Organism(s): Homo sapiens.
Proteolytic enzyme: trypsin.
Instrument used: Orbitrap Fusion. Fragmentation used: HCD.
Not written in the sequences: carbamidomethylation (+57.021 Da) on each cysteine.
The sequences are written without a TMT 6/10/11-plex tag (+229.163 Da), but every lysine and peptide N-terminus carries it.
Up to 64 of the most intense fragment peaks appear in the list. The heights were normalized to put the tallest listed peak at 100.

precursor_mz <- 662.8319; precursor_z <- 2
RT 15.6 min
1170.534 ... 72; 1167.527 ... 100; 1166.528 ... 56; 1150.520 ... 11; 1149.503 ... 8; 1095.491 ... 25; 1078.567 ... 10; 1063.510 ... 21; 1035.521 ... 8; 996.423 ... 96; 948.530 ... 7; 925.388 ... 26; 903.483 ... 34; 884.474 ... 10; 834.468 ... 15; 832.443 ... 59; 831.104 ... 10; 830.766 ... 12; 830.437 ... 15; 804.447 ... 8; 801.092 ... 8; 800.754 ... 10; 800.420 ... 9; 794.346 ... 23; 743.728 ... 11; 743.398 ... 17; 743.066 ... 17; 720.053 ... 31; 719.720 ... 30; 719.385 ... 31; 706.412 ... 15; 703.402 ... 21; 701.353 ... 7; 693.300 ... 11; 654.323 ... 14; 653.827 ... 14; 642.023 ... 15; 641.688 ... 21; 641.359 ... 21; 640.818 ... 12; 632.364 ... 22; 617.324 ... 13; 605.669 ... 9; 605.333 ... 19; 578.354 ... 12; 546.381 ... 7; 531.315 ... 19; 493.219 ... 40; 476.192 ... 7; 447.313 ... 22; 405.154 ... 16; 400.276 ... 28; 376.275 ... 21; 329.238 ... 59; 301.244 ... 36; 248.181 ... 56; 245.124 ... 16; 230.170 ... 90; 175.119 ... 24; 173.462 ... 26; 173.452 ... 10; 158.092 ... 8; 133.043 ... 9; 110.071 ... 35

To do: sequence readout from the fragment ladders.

Precursor m/z = 662.8319, charge = 2+, neutral mass = 1323.649 Da.

y series (read from the C-terminus; start 19.018, water plus a proton):
y1 175.119: +156.101 = R
y? 493.219: +318.100 = a gap, left open
y? 693.300: +200.081 = perhaps A + E (order unknown)
y? 794.346: +101.046 = T
y? 925.388: +131.042 = M
y? 996.423: +71.035 = A
MH+ - last y ion: 328.23 = V with the terminal +229.16

b ions, from the N-terminus, starting at a proton (1.007):
b1 329.238: +328.231 = V with the terminal +229.16
b2 400.276: +71.038 = A
b3 531.315: +131.039 = M
b4 632.364: +101.049 = T
b5 703.402: +71.038 = A
b6 832.443: +129.041 = E
b7 903.483: +71.040 = A
b8 1063.510: +160.027 = C(+57.02)
From the last b ion to the whole peptide (MH+, less water): 243.14 = perhaps R + S (order unknown)

Joining the ladders at b 1063.510 and y 175.119: 87.03 = S

Assigned peptide VAMTAEACSR, theoretical mass 1323.648 Da.

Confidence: 99%
Peaks accounted for: y9 996.423; whole tag 230.170; b6 832.443; b1 329.238; y4 493.219; a1 301.244; b7 903.483; b2 400.276; y8 925.388; y1 175.119; y7 794.346; b4 632.364; b5 703.402; b8 1063.510; b3 531.315; y3-NH3 405.154; y2-NH3 245.124; parent-NH3 2+ 654.323; parent-H2O 2+ 653.827; y6 693.300; Imm-C(cam) 133.043; y1-NH3 158.092; a8 1035.521; a6 804.447; y4-NH3 476.192